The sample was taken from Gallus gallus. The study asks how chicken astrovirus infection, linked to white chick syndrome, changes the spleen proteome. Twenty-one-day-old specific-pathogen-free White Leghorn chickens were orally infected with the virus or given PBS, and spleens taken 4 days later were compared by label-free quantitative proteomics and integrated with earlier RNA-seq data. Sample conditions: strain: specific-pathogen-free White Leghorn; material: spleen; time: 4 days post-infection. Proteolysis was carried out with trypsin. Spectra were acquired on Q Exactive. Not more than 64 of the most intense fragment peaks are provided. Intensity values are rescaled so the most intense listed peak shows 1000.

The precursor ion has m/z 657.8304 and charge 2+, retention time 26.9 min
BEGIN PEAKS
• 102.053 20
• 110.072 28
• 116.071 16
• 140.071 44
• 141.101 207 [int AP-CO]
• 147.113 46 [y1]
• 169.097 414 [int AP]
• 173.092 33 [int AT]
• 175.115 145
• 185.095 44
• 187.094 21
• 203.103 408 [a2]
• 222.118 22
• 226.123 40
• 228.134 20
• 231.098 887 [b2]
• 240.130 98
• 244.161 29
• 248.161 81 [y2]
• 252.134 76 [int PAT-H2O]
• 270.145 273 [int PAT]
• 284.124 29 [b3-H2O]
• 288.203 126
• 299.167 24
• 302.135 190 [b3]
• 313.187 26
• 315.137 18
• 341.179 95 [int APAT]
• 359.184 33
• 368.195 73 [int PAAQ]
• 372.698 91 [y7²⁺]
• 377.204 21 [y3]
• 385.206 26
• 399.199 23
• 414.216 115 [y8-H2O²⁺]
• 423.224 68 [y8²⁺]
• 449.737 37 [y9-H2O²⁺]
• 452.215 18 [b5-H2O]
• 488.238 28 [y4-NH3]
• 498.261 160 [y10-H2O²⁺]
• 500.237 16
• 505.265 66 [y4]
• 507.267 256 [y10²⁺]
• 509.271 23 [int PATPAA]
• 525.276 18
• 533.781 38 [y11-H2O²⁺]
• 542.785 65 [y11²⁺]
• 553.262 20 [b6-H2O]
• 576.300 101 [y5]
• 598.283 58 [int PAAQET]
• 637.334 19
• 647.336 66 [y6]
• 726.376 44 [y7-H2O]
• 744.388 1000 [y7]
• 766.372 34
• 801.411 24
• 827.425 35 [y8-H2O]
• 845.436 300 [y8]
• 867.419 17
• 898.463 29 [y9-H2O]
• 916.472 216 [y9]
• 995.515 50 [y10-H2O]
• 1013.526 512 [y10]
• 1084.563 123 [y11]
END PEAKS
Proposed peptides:
1) TEAPATPAAQETK (confidence 99%)
Calculated monoisotopic mass: 1313.6463 Da
Bonds covered: 11 of 12
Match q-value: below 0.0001
Source protein: Brain acid soluble protein 1 homolog (BASP1, P23614)
Position in protein: 168-180
Neutral mass: 1313.646 Da
Order taken from the database: T1-E2